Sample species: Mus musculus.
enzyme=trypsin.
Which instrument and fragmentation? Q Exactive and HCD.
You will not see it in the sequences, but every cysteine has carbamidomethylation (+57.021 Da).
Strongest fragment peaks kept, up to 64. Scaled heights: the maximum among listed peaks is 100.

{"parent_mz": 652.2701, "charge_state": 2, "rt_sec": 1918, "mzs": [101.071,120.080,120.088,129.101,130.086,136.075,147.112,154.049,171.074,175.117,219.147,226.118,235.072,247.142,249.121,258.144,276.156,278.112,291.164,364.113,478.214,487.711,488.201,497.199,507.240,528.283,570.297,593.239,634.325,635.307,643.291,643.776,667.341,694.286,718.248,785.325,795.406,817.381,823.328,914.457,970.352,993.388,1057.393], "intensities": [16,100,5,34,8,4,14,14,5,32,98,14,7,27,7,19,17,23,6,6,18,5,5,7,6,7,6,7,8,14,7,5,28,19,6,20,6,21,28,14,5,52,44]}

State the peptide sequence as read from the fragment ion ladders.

The precursor at m/z 652.2701, charge 2+, has a neutral mass of 1302.526 Da.

y series, read from the C-terminus, starting from water plus a proton (19.018):
y1 147.112: +128.094 = K
y2 276.156: +129.044 = E
y4 478.214: +202.058 = a mass that would fit A + M, or D + S
y5 593.239: +115.025 = D
y6 694.286: +101.047 = T
y7 823.328: +129.042 = E
y8 970.352: +147.024 = M(+15.99)
y9 1057.393: +87.041 = S
Delta mass, final y ion to intact peptide (MH+): 246.14 = a mass that would fit F + V

Together the steps give <gap 246.14>SM(+15.99)ETD<gap 202.058>EK, with each open stretch written as its mass.

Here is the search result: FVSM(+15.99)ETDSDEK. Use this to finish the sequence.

246.14: FV, 246.137 by calculation
202.058: SD, 202.059 by calculation
Calculated mass 1302.529 Da; observed 1302.526 Da.

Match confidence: secure, 99%
Peak annotations:
m/z 120.080: imm F
m/z 129.101: y1-H2O
m/z 130.086: y1-NH3
m/z 147.112: y1
m/z 219.147: a2
m/z 235.072: int SM(+15.99)
m/z 247.142: b2
m/z 258.144: y2-H2O
m/z 276.156: y2
m/z 364.113: int SM(+15.99)E
m/z 478.214: y4
m/z 593.239: y5
m/z 694.286: y6
m/z 823.328: y7
m/z 970.352: y8
m/z 1057.393: y9